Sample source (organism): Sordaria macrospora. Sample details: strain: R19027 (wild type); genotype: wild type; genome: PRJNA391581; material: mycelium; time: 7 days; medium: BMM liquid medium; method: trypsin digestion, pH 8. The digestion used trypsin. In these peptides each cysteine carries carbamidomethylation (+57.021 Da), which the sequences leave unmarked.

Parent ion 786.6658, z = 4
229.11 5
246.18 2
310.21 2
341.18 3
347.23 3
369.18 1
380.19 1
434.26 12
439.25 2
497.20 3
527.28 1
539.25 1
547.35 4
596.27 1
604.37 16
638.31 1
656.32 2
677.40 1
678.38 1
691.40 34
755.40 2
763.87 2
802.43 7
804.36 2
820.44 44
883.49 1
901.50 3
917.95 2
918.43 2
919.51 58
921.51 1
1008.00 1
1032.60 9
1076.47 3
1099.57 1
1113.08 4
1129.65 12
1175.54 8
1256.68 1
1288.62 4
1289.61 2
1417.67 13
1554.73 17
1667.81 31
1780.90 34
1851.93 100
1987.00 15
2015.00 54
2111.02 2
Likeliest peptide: [-17.0265]-QVNGDVAHNSAVIEHLLAYPIVESGISTVK 99%
Chemical formula: C140H223N37O45; Calculated monoisotopic mass: 3142.6299 Da; Precursor mass error: +1.3 ppm; Protein match: CAP20 protein (SMACR_08248, A0A8S8ZSI2); Residues: 15-44; Measured neutral mass: 3142.634 Da; Order not shown by the fragments: Q1-D5, A7-H8, N9-A11, V29-K30
Assignments: [(246.18, "y(2)"), (310.21, "internal-PIV"), (347.23, "y(3)"), (380.19, "internal-IEH"), (434.26, "y(4)"), (439.25, "internal-PIVE"), (497.20, "b(5)"), (547.35, "y(5)"), (596.27, "b(6)"), (604.37, "y(6)"), (691.40, "y(7)"), (802.43, "y(8)-H2O"), (804.36, "b(8)"), (820.44, "y(8)"), (901.50, "y(9)-H2O"), (917.95, "b(18)-NH3^2"), (919.51, "y(9)"), (1008.00, "b(19)^2"), (1032.60, "y(10)"), (1076.47, "b(11)"), (1113.08, "b(21)^2"), (1129.65, "y(11)"), (1175.54, "b(12)"), (1288.62, "b(13)"), (1417.67, "b(14)"), (1554.73, "b(15)"), (1667.81, "b(16)"), (1780.90, "b(17)"), (1851.93, "b(18)"), (1987.00, "a(19)"), (2015.00, "b(19)")]